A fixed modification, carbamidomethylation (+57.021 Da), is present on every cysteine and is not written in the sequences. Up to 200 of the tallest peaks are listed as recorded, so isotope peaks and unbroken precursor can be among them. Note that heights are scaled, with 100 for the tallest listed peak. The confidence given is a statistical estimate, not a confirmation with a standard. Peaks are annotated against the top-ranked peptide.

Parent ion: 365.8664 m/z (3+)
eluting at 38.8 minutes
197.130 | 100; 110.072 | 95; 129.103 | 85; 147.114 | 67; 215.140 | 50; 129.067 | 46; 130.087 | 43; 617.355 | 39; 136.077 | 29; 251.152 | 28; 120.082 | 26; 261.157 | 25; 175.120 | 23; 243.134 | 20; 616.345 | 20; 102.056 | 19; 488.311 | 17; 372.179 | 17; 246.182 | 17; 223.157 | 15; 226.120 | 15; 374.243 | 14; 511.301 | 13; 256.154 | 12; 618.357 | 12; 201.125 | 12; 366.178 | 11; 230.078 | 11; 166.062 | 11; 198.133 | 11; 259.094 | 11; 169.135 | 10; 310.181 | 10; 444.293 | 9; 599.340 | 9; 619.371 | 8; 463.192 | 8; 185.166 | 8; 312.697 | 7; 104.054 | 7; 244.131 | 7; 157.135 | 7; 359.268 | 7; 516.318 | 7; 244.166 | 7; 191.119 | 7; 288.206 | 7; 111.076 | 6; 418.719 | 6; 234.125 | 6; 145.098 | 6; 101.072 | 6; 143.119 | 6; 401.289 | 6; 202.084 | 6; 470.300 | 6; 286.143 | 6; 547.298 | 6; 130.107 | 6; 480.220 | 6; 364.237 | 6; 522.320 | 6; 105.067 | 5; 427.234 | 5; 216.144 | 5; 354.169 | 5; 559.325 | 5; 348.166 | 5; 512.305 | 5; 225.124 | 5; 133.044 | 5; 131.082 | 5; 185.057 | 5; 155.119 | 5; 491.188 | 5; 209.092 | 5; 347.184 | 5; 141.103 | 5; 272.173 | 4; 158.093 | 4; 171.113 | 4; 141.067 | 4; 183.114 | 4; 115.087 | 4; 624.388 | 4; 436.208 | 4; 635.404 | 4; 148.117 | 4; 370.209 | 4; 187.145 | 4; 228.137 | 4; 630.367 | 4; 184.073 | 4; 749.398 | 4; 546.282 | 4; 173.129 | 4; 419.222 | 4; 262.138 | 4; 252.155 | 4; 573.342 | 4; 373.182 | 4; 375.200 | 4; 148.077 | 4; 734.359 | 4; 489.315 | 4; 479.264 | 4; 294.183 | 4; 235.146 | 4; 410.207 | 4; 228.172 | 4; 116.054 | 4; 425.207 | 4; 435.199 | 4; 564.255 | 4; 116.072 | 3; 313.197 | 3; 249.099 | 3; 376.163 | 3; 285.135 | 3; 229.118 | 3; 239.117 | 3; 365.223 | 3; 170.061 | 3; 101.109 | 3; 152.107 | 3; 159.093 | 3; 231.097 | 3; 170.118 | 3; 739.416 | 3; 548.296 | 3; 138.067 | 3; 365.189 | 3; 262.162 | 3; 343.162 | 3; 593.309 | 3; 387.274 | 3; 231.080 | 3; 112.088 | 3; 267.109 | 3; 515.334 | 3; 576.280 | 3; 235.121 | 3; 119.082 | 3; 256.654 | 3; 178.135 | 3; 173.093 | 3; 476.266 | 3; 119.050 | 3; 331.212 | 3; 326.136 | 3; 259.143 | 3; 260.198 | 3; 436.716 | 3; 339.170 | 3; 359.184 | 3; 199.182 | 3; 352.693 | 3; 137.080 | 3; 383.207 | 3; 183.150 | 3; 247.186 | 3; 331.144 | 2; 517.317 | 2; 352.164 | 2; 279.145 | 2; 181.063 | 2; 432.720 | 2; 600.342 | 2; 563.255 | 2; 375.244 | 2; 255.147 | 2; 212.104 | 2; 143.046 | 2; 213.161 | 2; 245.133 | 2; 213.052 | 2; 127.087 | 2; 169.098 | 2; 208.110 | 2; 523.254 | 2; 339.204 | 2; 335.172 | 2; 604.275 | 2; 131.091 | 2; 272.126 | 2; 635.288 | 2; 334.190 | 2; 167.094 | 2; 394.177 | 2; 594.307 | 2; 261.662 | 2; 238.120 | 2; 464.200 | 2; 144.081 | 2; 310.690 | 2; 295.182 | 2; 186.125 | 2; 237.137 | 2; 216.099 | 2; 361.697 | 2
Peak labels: 101.109 (immonium K); 102.056 (a_1); 110.072 (immonium H); 111.076 (immonium H isotope); 129.103 (y_1-H2O); 130.087 (y_1-NH3); 130.107 (y_1-H2O isotope); 131.082 (y_2^2+); 131.091 (y_1-NH3 isotope); 147.114 (y_1); 148.117 (y_1 isotope); 215.140 (a_2); 216.144 (a_2 isotope); 225.124 (b_2-H2O); 243.134 (b_2); 244.131 (y_2-NH3); 245.133 (y_2-NH3 isotope); 256.154 (y_4^2+); 256.654 (y_4^2+ isotope); 261.157 (y_2); 262.162 (y_2 isotope); 312.697 (y_5^2+); 313.197 (y_5^2+ isotope); 339.170 (b_3-H2O); 343.162 (internal IND); 361.697 (y_6-NH3^2+); 364.237 (internal LHI); 366.178 (internal DLH); 370.209 (y_6^2+); 374.243 (y_3); 375.244 (y_3 isotope); 418.719 (y_7-NH3^2+); 419.222 (y_7-NH3^2+ isotope); 427.234 (y_7^2+); 479.264 (internal DLHI); 480.220 (internal NDLH); 511.301 (y_4); 512.305 (y_4 isotope); 548.296 (prec^2+); 624.388 (y_5); 739.416 (y_6)
Best hit: EINDLHINK, probability 99%
Molecular formula: C47H78N14O16; Mass error: +4.9 ppm; Neutral mass: 1094.577 Da

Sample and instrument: Sample: Candida albicans. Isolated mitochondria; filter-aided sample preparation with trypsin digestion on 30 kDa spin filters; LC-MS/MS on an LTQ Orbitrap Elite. The sample: material: isolated mitochondria; extract: FASP trypsin digest. Protease: trypsin. Which instrument and fragmentation? LTQ Orbitrap Elite and HCD.